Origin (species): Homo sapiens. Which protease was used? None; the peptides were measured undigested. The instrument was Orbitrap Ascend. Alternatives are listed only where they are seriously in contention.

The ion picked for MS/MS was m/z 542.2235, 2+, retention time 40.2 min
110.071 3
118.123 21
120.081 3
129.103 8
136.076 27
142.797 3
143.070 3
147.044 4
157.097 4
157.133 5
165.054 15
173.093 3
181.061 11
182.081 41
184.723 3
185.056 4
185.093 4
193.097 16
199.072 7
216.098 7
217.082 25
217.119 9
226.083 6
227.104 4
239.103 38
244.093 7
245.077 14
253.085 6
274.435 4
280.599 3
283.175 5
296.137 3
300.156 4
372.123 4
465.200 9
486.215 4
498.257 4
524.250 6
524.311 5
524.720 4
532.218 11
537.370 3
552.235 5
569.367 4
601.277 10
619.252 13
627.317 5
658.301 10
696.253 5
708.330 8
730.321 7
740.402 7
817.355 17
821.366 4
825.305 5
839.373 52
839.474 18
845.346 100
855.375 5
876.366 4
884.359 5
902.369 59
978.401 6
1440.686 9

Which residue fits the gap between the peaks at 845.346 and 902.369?
The gap is 57.023, which matches glycine (G), residue mass 57.021.

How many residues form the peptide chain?
Peptide length = 9 residues.

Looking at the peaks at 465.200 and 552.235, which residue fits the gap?
Subtraction gives 87.035, which matches the residue mass of serine (S) (87.032).

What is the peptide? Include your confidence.
DEMRSPEGY
ID confidence: very strong, 99%

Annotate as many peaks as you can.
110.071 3 ?
118.123 21 ?
120.081 3 ?
129.103 8 ?
136.076 27 Y immonium
142.797 3 ?
143.070 3 ?
147.044 4 ?
157.097 4 int SP-CO
157.133 5 ?
165.054 15 ?
173.093 3 ?
181.061 11 ?
182.081 41 y1
184.723 3 ?
185.056 4 ?
185.093 4 int SP
193.097 16 ?
199.072 7 ?
216.098 7 ?
217.082 25 a2
217.119 9 ?
226.083 6 ?
227.104 4 int PE
239.103 38 y2
244.093 7 ?
245.077 14 b2
253.085 6 ?
274.435 4 ?
280.599 3 ?
283.175 5 ?
296.137 3 ?
300.156 4 ?
372.123 4 ?
465.200 9 y4
486.215 4 ?
498.257 4 ?
524.250 6 ?
524.311 5 ?
524.720 4 ?
532.218 11 b4
537.370 3 ?
552.235 5 y5
569.367 4 ?
601.277 10 ?
619.252 13 b5
627.317 5 ?
658.301 10 ?
696.253 5 ?
708.330 8 y6
730.321 7 ?
740.402 7 ?
817.355 17 a7
821.366 4 y7-H2O
825.305 5 ?
839.373 52 y7
839.474 18 ?
845.346 100 b7
855.375 5 ?
876.366 4 ?
884.359 5 b8-H2O
902.369 59 b8
978.401 6 ?
1440.686 9 ?

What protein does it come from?
Zinc finger protein 768 (ZNF768, Q9H5H4), residues 19 to 27.